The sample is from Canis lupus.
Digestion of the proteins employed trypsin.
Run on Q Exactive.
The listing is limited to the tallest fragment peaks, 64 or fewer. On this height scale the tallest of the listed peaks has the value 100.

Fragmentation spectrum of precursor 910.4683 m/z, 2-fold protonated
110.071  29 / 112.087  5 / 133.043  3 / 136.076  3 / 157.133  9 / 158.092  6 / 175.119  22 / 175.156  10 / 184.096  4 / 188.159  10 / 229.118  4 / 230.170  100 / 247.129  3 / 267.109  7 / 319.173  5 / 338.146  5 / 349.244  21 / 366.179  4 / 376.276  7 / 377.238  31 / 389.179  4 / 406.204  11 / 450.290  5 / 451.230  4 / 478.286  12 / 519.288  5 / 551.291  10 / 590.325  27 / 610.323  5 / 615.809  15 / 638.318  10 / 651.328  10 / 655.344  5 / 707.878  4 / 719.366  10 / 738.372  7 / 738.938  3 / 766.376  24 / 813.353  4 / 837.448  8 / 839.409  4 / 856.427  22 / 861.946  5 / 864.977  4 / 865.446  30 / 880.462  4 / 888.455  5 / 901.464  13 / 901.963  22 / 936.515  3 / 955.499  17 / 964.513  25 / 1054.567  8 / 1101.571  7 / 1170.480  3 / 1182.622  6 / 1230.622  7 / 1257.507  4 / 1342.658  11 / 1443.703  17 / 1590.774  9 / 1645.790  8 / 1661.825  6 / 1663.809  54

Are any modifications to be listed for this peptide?
Yes, report a TMT 6/10/11-plex tag on the N-terminus and carbamidomethylation on C3.

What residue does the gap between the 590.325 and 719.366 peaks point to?
Gap: 129.041 | Match: glutamate (E) | Residue mass: 129.043

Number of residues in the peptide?
Residue count: 14.

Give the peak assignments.
230.170 -> whole tag, 377.238 -> b1, 865.446 -> b5, 110.071 -> immonium H, 590.325 -> y6, 964.513 -> b6, 766.376 -> b4, 175.119 -> y1, 901.963 -> parent-17(2+), 856.427 -> y8, 349.244 -> a1, 1443.703 -> y13, 955.499 -> y9, 615.809 -> b8(2+), 901.464 -> parent-18(2+), 478.286 -> b2, 406.204 -> y4, 1342.658 -> y12, 651.328 -> b9(2+), 638.318 -> b3, 551.291 -> b7(2+), 719.366 -> y7, 837.448 -> a5, 1054.567 -> y10, 267.109 -> int HE, 1230.622 -> b8, 1101.571 -> b7, 1182.622 -> y11, 158.092 -> y1-17, 338.146 -> int HEA, 112.087 -> immonium R-17, 319.173 -> y3, 519.288 -> y5, 450.290 -> a2, 610.323 -> a3, 707.878 -> b10(2+), 389.179 -> y4-17, 366.179 -> int VHE, 839.409 -> y8-17, 451.230 -> int HEAL, 133.043 -> immonium C(cam), 936.515 -> a6

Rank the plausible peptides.
1. [TMT6plex]-FTC[Carbamidomethyl]QVVHEALSGSR, firm

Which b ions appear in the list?
b1, b2, b3, b4, b5, b6, b7, b8, b9 and b10.